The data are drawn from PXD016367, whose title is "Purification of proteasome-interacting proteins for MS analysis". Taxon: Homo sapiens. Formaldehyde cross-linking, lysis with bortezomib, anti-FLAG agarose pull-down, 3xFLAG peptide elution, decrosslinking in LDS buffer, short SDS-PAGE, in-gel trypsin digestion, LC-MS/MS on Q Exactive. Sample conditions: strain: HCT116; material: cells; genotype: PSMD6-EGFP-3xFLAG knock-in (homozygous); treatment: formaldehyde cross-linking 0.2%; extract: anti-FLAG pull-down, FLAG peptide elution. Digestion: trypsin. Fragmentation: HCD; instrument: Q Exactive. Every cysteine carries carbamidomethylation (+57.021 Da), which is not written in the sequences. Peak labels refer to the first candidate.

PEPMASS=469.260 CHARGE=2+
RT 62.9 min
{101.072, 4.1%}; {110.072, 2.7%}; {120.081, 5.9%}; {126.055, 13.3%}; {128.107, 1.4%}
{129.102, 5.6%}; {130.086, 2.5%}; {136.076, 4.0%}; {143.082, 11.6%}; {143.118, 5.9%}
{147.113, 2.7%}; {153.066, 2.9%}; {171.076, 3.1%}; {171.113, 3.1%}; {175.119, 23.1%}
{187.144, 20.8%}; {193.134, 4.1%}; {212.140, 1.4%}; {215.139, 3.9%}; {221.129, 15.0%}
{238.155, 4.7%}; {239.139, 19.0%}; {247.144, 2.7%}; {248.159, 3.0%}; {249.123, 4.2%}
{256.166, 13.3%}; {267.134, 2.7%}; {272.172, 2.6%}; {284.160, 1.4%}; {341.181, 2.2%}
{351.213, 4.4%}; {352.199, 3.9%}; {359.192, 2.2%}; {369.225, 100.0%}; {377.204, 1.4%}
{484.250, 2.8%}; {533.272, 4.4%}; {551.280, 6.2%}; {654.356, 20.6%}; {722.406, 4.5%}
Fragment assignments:
y1 +R: 175.119
y2 +P: 272.172
y3 +P: 369.225
y4 +D: 484.250
y6 +GI: 654.356
b1 +(ac)-Q: 171.076
b2 +I: 284.160
b3 +G: 341.181
y3-H2O: 351.213
y3-NH3: 352.199
b2-NH3: 267.134
b5-H2O: 551.280
a1: 143.082
a2: 256.166
int(IG-CO): 143.118
int(IG): 171.113
immonium Q: 101.072
Interpretation: (ac)-QIGIDPPR (90%)
PTMs: acetylation on the N-terminus; Formula: C41H68N12O13; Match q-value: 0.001; Organism: Homo sapiens; Order taken from the database: none